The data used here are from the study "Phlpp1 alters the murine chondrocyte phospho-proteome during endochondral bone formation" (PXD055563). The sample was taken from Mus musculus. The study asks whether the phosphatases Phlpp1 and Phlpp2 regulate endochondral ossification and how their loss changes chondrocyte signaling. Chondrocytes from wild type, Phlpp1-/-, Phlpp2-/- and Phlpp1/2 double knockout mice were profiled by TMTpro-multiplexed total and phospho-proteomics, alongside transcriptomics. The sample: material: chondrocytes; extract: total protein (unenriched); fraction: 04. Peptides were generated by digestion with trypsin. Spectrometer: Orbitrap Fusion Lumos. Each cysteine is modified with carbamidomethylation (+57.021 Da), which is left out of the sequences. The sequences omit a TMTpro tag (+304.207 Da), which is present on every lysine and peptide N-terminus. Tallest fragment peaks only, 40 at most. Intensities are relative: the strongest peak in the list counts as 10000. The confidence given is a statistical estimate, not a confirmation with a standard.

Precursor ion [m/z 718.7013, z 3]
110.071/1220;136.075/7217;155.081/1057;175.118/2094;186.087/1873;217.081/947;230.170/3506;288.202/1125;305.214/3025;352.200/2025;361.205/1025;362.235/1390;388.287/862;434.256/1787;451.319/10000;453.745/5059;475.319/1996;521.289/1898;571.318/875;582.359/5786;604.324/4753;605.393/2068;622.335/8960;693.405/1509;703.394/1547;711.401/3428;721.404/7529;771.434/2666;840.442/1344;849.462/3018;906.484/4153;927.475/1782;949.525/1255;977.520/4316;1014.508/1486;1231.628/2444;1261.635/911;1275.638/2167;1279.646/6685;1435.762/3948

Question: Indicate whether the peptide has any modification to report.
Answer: No reportable modification.

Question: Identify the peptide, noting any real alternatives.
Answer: ESTVQGAYSSEEMK, 99%

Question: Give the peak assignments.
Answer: 451.319 -> y1, 582.359 -> y2, 711.401 -> y3, 840.442 -> y4, 927.475 -> y5, 1014.508 -> y6, 434.256 -> b1, 521.289 -> b2, 622.335 -> b3, 721.404 -> b4, 849.462 -> b5, 906.484 -> b6, 977.520 -> b7, 604.324 -> b3-H2O, 703.394 -> b4-H2O, 693.405 -> a4, 949.525 -> a7, 186.087 -> internal QG, 217.081 -> internal SE, 136.075 -> Imm-Y, 305.214 -> cleaved tag